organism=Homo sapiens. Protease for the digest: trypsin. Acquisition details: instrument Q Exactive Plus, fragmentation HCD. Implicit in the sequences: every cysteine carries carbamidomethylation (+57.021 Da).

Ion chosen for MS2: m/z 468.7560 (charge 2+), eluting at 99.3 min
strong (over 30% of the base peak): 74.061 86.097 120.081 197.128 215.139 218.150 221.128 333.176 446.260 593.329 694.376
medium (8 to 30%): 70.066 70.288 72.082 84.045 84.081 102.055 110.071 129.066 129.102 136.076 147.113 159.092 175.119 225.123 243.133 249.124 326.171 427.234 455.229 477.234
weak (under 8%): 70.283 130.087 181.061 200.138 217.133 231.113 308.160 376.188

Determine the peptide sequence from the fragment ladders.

The precursor has m/z 468.7560 and charge 2+, which gives a neutral mass of 935.497 Da.

y series from the C-terminal end, starting value H2O + H+ (19.018):
y1 147.113: +128.095 = K
y2 218.150: +71.037 = A
y3 333.176: +115.026 = D
y4 446.260: +113.084 = L/I
y5 593.329: +147.069 = F
y6 694.376: +101.047 = T
How far from the last y ion to MH+? 242.13 = tentatively E + L/I, or K + N, order unknown

Result: [gap 242.13]TFLDAK, incomplete where a mass is shown. L is written for L/I.

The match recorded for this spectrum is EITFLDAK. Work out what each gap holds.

Gap 242.13 -> EI (242.127)
Peptide mass: 935.496 Da (calculated).

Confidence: firm, 99%
Fragment ions: 74.061: immonium T, 84.045: immonium E-H2O, 84.081: immonium K-NH3, 86.097: immonium L/I, 102.055: a1+, 120.081: immonium F, 129.102: y1-H2O+, 130.087: y1-NH3+, 147.113: y1+, 200.138: y2-H2O+, 215.139: a2+, 218.150: y2+, 221.128: int(TF-CO), 225.123: b2-H2O+, 231.113: int(TF-H2O), 243.133: b2+, 249.124: int(TF), 326.171: b3-H2O+, 333.176: y3+, 376.188: int(FLD), 446.260: y4+, 477.234: int(TFLD), 593.329: y5+, 694.376: y6+